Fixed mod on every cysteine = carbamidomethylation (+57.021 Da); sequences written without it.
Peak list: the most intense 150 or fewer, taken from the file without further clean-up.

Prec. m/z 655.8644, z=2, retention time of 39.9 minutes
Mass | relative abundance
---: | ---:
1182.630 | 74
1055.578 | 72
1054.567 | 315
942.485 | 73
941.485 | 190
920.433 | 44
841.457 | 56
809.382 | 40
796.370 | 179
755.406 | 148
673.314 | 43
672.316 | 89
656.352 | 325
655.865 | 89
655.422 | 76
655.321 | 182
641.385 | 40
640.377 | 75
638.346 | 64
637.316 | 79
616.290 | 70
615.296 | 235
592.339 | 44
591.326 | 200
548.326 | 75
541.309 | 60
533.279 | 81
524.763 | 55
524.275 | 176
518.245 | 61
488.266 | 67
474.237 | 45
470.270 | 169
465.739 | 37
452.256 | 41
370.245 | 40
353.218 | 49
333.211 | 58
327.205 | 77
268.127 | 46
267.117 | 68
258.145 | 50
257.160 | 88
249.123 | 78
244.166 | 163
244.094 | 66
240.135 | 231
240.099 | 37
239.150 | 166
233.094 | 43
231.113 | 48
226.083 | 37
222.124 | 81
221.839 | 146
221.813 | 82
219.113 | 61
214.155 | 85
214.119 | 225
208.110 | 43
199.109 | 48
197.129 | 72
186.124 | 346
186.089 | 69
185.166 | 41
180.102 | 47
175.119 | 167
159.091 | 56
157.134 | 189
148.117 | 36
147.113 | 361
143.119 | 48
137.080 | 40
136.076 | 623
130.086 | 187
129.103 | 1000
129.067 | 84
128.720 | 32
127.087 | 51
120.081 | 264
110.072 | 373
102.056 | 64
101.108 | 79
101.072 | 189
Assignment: KQLWDVAHSVK, secure
Modifications: none
Molecular formula: C60H95N17O16
Monoisotopic mass: 1309.7143 Da
Error: -0.0 ppm
Bond coverage: 10 of 10
Source protein: Glycogen [starch] synthase, liver (GYS2, P54840)
Protein positions: 387-397
Taxon: Homo sapiens
Precursor neutral mass: 1309.714 Da
Order taken from the database: none
Peak assignments: imm(Q) at 101.072; a1 at 101.108; imm(H) at 110.072; y1-H2O at 129.103; y1-NH3 at 130.086; y1 at 147.113; y1 13C at 148.117; imm(W) at 159.091; b2-H2O at 239.150; b2-NH3 at 240.135; b2 at 257.160; y3 at 333.211; b3-NH3 at 353.218; b3 at 370.245; y4-H2O at 452.256; y4 at 470.270; b9-NH3^2 at 524.763; b9^2 at 533.279; y5 at 541.309; y6 at 640.377; y6 13C at 641.385; precursor^2 at 655.865; y7 at 755.406; b7 at 841.457; y8 at 941.485; y8 13C at 942.485; y9 at 1054.567; y9 13C at 1055.578; y10 at 1182.630

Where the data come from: Material from Homo sapiens was analysed. The sample: material: liver tissue; method: LC-MS/MS, Q Exactive HF. Proteolysis was carried out with trypsin. These are HCD spectra.